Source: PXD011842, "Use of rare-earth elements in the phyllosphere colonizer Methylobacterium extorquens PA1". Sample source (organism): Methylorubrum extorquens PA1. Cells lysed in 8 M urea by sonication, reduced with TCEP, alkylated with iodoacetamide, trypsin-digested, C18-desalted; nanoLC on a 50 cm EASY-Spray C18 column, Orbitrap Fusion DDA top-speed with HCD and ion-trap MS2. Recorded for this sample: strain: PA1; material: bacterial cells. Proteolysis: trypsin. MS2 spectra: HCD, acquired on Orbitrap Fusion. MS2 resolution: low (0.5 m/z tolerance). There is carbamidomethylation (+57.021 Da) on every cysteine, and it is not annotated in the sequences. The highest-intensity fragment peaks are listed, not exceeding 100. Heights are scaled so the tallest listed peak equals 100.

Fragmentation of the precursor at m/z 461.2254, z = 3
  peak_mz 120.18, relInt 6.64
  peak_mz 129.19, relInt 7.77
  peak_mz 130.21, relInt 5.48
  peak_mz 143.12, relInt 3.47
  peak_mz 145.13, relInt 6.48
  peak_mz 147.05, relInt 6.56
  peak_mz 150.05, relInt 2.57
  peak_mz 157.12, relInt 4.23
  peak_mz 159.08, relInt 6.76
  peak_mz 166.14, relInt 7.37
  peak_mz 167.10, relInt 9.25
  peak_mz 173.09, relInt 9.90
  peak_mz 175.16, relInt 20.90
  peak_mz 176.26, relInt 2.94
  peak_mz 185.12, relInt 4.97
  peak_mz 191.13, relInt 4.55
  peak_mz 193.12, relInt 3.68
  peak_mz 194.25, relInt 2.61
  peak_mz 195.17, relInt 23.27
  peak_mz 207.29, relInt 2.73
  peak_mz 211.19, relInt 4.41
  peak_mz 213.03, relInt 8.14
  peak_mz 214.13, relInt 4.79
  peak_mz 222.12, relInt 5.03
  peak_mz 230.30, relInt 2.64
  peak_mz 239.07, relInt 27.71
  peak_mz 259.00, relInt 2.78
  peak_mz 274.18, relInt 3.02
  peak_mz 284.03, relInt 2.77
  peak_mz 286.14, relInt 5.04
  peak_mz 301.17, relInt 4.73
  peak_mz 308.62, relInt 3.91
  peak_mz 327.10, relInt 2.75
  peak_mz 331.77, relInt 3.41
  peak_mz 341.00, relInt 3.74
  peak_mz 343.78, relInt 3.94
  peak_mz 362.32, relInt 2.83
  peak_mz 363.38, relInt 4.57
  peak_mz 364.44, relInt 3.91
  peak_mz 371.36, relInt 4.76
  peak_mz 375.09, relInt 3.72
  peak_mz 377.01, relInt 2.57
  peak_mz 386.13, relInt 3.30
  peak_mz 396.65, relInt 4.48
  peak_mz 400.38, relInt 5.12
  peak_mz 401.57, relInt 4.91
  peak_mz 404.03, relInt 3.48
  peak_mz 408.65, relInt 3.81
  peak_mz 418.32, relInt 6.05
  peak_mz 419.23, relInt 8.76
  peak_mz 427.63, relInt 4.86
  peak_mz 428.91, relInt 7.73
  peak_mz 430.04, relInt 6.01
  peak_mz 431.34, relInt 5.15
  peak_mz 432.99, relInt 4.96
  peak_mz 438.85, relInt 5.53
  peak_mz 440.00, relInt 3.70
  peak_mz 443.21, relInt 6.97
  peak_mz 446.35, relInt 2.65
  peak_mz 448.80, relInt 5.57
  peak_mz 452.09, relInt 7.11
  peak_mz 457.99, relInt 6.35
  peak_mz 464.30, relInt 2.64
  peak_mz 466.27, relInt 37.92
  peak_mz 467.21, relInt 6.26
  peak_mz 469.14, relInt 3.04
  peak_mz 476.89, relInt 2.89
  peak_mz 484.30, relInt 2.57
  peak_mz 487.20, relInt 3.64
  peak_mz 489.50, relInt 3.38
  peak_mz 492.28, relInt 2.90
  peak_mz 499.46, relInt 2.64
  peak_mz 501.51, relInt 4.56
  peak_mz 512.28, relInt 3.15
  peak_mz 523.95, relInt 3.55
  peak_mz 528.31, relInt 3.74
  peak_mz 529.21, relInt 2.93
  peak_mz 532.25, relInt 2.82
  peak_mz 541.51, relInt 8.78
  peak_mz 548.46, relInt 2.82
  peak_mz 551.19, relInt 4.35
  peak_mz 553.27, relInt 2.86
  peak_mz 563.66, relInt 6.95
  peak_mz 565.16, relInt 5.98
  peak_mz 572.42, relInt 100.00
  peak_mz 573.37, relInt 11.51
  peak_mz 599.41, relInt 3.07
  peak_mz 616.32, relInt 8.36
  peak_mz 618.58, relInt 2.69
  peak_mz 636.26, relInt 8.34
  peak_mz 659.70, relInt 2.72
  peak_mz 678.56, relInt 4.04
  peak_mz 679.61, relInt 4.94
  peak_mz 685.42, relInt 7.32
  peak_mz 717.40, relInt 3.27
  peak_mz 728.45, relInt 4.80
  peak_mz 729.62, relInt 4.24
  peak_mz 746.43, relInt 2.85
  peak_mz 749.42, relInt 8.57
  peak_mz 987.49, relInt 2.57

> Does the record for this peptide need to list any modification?
No.

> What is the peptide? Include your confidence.
1) THPDWEGEVRR (prob. 0.99)

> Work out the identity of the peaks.
immonium W 159.08; y1 175.16; b2 239.07; y7^2 466.27; y9^2 572.42; y5 616.32

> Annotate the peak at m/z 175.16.
m/z 175.16 is assigned as y1, that is, the last residue (R), charge 1+.

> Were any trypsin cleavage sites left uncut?
Number missed: 1, directly after R10.